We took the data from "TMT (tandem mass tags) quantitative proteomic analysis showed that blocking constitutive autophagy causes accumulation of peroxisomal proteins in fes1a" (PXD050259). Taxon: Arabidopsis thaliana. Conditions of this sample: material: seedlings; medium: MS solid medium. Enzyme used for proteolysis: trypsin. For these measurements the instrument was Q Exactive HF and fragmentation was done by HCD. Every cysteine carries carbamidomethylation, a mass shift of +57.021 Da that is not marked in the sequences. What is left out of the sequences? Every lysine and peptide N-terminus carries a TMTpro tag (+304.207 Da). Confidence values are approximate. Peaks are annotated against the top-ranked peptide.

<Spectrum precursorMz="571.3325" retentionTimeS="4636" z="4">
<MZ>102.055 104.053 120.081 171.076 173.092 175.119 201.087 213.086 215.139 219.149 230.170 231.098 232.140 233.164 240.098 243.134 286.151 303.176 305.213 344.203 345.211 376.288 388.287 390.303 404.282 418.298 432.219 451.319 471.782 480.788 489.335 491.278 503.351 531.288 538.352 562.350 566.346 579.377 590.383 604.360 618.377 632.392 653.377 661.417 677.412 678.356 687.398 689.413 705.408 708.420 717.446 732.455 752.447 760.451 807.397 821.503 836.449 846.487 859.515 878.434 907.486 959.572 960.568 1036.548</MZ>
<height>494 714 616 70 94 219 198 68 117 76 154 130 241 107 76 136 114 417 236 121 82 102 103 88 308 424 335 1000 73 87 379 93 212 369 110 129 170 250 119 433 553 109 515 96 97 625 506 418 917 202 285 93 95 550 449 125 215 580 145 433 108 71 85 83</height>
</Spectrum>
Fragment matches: 451.32 -> y1 +K, 579.38 -> y2 +Q, 708.42 -> y3 +E, 821.50 -> y4 +L, 404.28 -> b1 +V, 503.35 -> b2 +V, 632.39 -> b3 +E, 689.41 -> b4 +G, 760.45 -> b5 +A, 859.52 -> b6 +V, 960.57 -> b7 +T, 562.35 -> y2-NH3, 376.29 -> a1, 661.42 -> a4, 732.46 -> a5, 102.06 -> immonium E, 305.21 -> intact tag
Candidates, best first:
* VVEGAVTETSALLEQK (0.99)
PTMs: only the fixed ones
Molecular formula: C88[13C]14H174N20[15N]4O33
Calculated mass: 2281.3026 Da
Matched intensity: 27%
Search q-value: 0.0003
Neutral mass: 2281.301 Da
Stretches of unproven order: E8-L12
Likely interfering peptide: LAESMAEFVEQR (3+), giving 175.12 -> y1, 303.18 -> y2, 432.22 -> y3, 489.34 -> b2, 531.29 -> y4, 618.38 -> b3, 678.36 -> y5, 705.41 -> b4, 807.40 -> y6, 836.45 -> b5, 878.43 -> y7, 907.49 -> b6